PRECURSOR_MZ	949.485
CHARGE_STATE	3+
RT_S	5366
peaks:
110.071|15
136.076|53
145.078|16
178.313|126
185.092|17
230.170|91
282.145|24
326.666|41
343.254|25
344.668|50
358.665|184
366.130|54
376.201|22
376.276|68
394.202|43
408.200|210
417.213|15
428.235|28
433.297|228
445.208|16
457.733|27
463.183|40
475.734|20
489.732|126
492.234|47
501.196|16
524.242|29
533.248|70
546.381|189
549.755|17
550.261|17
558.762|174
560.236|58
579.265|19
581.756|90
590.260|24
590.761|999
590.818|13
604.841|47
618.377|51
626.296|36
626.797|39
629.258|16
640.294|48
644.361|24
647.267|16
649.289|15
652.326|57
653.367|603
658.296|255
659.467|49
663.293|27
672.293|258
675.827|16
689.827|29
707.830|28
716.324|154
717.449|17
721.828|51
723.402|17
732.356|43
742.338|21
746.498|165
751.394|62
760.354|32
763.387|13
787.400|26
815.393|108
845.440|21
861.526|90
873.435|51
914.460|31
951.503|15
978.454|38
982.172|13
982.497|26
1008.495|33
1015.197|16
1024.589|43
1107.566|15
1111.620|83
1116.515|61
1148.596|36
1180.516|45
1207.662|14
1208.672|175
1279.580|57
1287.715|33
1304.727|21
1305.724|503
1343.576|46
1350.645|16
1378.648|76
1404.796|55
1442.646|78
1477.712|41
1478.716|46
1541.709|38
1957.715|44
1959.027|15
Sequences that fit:
- (+229.16)-M(+15.99)DSHVYSDYVVPPSYDSLLGK(+229.16) [99%]
Chemical formula: C123[13C]8H198N26[15N]2O40S
Monoisotopic mass: 2845.4250 Da
Intensity explained: 78%
Bond coverage: 19 of 20
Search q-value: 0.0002
Measured neutral mass: 2845.433 Da
Order taken from the database: M1-D2
Fragment assignments:
  110.07 immonium H
  136.08 immonium Y
  185.09 internal PS
  230.17 tag ion
  282.15 internal PPS
  358.67 b(4)(2+)
  366.13 internal YSD
  376.28 y(1)
  408.20 b(5)(2+)
  428.24 b(2)-CH4SO
  433.30 y(2)
  445.21 internal PPSY
  463.18 internal PSYD
  489.73 b(6)(2+)
  492.23 b(2)
  524.24 b(7)-H2O(2+)
  533.25 b(7)(2+)
  546.38 y(3)
  560.24 internal PPSYD
  579.27 b(3)
  581.76 b(8)-H2O(2+)
  590.76 b(8)(2+)
  604.84 y(9)(2+)
  644.36 y(10)-H2O(2+)
  647.27 internal PPSYDS
  652.33 b(4)-CH4SO
  653.37 y(10)(2+)
  659.47 y(4)
  663.29 b(9)-H2O(2+)
  672.29 b(9)(2+)
  716.32 b(4)
  721.83 b(10)(2+)
  746.50 y(5)
  751.39 b(5)-CH4SO
  787.40 a(5)
  815.39 b(5)
  861.53 y(6)
  914.46 b(6)-CH4SO
  978.45 b(6)
  1024.59 y(7)
  1111.62 y(8)
  1116.52 b(8)-CH4SO
  1180.52 b(8)
  1208.67 y(9)
  1279.58 b(9)-CH4SO
  1287.72 y(10)-H2O
  1305.72 y(10)
  1343.58 b(9)
  1378.65 b(10)-CH4SO
  1404.80 y(11)
  1442.65 b(10)
  1477.71 b(11)-CH4SO
  1478.72 b(11)-CH4SO isotope
  1541.71 b(11)

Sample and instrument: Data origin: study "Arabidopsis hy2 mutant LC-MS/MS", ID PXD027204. Species sampled: Arabidopsis thaliana. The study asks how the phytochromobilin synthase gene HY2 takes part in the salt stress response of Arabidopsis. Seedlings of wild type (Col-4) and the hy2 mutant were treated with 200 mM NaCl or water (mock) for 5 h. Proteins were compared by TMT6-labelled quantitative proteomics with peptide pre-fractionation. Digested with trypsin. Peptides were fragmented with HCD and the spectra were recorded on Orbitrap Fusion Lumos.